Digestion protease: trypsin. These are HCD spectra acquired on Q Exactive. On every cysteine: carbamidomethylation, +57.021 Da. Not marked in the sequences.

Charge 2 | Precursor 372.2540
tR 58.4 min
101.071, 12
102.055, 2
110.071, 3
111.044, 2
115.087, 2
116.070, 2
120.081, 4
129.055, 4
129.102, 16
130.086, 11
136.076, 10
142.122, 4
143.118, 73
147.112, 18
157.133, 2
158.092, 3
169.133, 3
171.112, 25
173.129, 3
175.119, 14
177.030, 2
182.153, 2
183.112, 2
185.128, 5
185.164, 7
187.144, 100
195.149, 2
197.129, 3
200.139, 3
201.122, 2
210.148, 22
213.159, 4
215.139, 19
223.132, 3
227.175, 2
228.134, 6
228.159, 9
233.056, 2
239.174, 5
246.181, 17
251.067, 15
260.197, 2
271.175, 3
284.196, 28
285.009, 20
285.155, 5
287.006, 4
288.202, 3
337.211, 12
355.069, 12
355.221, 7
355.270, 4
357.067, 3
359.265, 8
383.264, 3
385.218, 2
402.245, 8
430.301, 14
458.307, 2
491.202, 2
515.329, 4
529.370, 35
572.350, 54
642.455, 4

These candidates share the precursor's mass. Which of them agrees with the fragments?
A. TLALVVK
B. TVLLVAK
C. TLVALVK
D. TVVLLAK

(C)
Matched b and y fragment ions: 5 for A, 4 for B, 7 for C and 3 for D.

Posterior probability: 0.99
Fragment annotation:
y1-H2O 129.102
y1-NH3 130.086
y1 147.112
a2 187.144
b2-H2O 197.129
b2 215.139
y2 246.181
int. LVA 284.196
y3 359.265
int. VALV 383.264
y4 430.301
y5 529.370
y6 642.455